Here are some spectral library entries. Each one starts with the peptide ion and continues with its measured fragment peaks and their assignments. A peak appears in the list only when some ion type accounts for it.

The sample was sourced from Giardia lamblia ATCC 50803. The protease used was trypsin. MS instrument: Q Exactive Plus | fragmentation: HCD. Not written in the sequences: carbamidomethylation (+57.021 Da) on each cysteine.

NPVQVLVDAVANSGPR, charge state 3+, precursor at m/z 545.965
175.119|34.5 y1; 242.150|7.9 AVA internal; 325.189|9.5 PVQ internal; 329.193|11.7 y3;
416.226|21.8 y4; 424.255|11.5 PVQV internal; 439.231|19.0 b4; 513.241|9.2 y5-NH3;
530.268|48.2 y5; 538.299|31.5 b5; 584.282|14.6 y6-NH3; 601.305|100.0 y6;
651.384|23.4 b6; 700.373|27.2 y7; 750.450|10.6 b7; 771.410|11.2 y8;
865.476|23.9 b8; 886.435|12.3 y9; 936.517|11.6 b9
Reliability: 99%

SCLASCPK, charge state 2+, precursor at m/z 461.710
70.066|31.9 P immonium; 84.081|12.3 K-NH3 immonium; 86.097|100.0 L/I immonium; 129.102|21.7 y1-H2O;
130.086|6.4 y1-NH3; 133.043|8.5 C(cam) immonium; 147.113|5.9 y1; 220.075|8.3 a2;
226.155|3.4 y2-H2O; 244.165|23.0 y2; 248.070|26.4 b2; 404.191|4.6 y3;
418.197|3.7 y7²⁺; 491.228|7.8 y4; 562.265|24.9 y5; 675.349|28.7 y6
Reliability: 99%

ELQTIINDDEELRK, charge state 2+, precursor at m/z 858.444
129.102|25.1 y1-H2O; 130.086|6.2 y1-NH3; 147.113|8.8 y1; 212.103|13.5 QT-H2O internal;
215.139|22.7 a2; 225.123|18.5 b2-H2O; 228.134|20.5 IN internal; 230.113|10.6 QT internal;
242.150|9.9 LQ internal; 243.133|10.6 b2; 303.214|6.0 y2; 343.197|7.8 a3;
353.182|23.6 b3-H2O; 371.193|15.3 b3; 416.297|9.3 y3; 454.230|48.0 b4-H2O;
472.241|19.9 b4; 566.290|7.8 y9²⁺; 567.316|21.9 b5-H2O; 585.328|8.8 b5;
673.353|8.1 y11²⁺; 674.384|13.0 y5; 728.377|9.9 y12-H2O²⁺; 728.871|14.9 y12-NH3²⁺;
789.410|16.5 y6; 849.434|14.8 parent-H2O²⁺; 904.441|11.0 y7; 1001.461|7.8 y8-NH3;
1018.482|56.2 y8; 1113.552|5.8 y9-H2O; 1114.546|9.2 y9-NH3; 1131.564|100.0 y9;
1244.649|28.4 y10; 1345.698|32.9 y11; 1473.756|5.7 y12
Reliability: 99%

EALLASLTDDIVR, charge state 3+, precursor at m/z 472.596
102.055|14.2 a1; 157.134|19.0 AL-CO internal; 173.093|14.5 a2; 173.128|18.1 SL-CO internal;
175.120|32.7 y1; 183.076|13.2 b2-H2O; 185.129|18.9 AL internal; 189.088|12.1 TD-CO internal;
199.180|16.4 LL-CO internal; 201.088|20.5 b2; 201.123|11.8 SL internal; 215.140|10.2 LT internal;
217.082|16.4 TD internal; 227.175|14.3 LL internal; 257.160|13.3 y2-NH3; 274.187|32.6 y2;
296.160|12.9 b3-H2O; 314.171|19.7 b3; 387.271|52.0 y3; 409.243|20.4 b4-H2O;
450.742|22.8 y8-H2O²⁺; 502.298|82.4 y4; 567.317|15.8 b6-H2O; 617.325|97.1 y5;
718.372|100.0 y6; 900.479|12.9 y8-H2O; 918.484|10.1 y8
Reliability: 99%

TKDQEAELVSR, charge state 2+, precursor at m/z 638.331
101.071|56.6 Q immonium; 102.055|18.7 E immonium; 158.093|16.1 y1-NH3; 175.119|74.6 y1;
230.150|45.8 b2; 262.151|28.6 y2; 327.167|15.8 b3-H2O; 345.175|21.7 b3;
474.302|17.2 y4; 587.810|33.2 y10²⁺; 629.809|18.9 parent-NH3²⁺; 674.384|35.1 y6;
803.427|31.5 y7; 931.478|29.0 y8; 1046.509|100.0 y9
Reliability: 99%